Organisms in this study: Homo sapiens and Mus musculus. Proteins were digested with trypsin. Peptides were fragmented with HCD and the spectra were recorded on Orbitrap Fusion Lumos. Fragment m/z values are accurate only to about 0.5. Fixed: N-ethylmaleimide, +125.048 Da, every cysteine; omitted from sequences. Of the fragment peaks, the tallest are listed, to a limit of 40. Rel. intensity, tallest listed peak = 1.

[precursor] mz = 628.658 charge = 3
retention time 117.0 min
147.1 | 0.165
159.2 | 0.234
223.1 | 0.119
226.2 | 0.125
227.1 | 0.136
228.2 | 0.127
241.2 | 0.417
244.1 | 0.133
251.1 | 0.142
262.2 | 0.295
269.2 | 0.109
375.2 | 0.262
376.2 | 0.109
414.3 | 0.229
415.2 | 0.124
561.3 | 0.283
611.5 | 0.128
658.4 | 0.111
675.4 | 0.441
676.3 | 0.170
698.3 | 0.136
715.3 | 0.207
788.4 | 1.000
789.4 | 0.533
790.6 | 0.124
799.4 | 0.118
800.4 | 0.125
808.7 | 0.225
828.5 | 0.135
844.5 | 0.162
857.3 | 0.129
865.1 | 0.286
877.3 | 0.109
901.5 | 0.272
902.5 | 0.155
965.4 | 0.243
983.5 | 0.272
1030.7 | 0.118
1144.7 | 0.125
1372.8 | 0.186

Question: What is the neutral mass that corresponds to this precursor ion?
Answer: 1882.952 Da = 3 × (m/z − 1.00728).

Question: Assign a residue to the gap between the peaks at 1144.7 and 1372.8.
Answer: The distance between the peaks is 228.1, which fits the residue mass of cysteine (C) with N-ethylmaleimide, 228.1.

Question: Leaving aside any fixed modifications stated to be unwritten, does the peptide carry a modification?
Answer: Yes, namely acetylation on the N-terminus.

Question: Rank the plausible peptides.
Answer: (ac)-ILDKCNEIINWLDK (85%)

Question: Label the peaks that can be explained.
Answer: 147.1 = y1; 159.2 = imm(W); 241.2 = a2; 244.1 = y2-H2O; 251.1 = b2-H2O; 262.2 = y2; 269.2 = b2; 375.2 = y3; 561.3 = y4; 658.4 = y5-NH3; 675.4 = y5; 676.3 = y5 iso1; 788.4 = y6; 789.4 = y6 iso1; 799.4 = y12-H2O++; 808.7 = y12++; 865.1 = y13++; 901.5 = y7; 902.5 = y7 iso1; 965.4 = b7-H2O; 983.5 = b7; 1030.7 = y8; 1144.7 = y9; 1372.8 = y10

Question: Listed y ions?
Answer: y1, y2, y3, y4, y5, y6, y7, y8, y9, y10, y12 and y13.

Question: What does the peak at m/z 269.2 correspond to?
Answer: That's b2 at m/z 269.2, in other words the first 2 residues (IL), charge 1+.